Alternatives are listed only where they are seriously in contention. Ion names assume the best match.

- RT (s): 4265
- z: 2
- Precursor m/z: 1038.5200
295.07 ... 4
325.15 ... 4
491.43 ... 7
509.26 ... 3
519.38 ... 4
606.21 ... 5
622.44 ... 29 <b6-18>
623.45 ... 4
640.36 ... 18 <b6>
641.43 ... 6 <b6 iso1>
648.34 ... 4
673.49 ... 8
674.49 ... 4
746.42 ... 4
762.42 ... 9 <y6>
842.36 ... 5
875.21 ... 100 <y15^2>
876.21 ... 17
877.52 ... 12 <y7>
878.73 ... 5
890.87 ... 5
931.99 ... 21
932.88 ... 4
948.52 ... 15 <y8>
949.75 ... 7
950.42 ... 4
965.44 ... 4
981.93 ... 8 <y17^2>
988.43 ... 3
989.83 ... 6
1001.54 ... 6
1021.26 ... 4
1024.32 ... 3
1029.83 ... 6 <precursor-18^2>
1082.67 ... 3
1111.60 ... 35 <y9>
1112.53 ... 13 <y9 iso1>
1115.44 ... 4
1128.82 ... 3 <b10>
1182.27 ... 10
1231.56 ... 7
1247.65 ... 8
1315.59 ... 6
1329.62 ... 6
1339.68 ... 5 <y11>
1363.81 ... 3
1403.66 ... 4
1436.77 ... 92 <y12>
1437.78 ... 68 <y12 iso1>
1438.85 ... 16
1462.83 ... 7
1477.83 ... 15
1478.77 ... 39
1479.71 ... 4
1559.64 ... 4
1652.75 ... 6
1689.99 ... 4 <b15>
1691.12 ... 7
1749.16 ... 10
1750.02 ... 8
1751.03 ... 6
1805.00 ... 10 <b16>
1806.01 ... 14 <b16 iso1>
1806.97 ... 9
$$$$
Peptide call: LTIPSQPDLYADFIDDPR - high, 99%
PTMs: none | Molecular formula: C94H142N22O31 | Calculated monoisotopic mass: 2075.0211 Da | Precursor mass error: +2.1 ppm | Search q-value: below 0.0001 | Measured neutral mass: 2075.025 Da | Residues the ladder does not order: T2-I3, P4-Q6, D8-L9, F13-D15, P17-R18

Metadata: Derived from Cutibacterium granulosum DSM 20700. Protease: trypsin. Spectra from Orbitrap Fusion Lumos, fragmentation method CID. Fragments were measured at unit resolution, so match them within 0.5 m/z.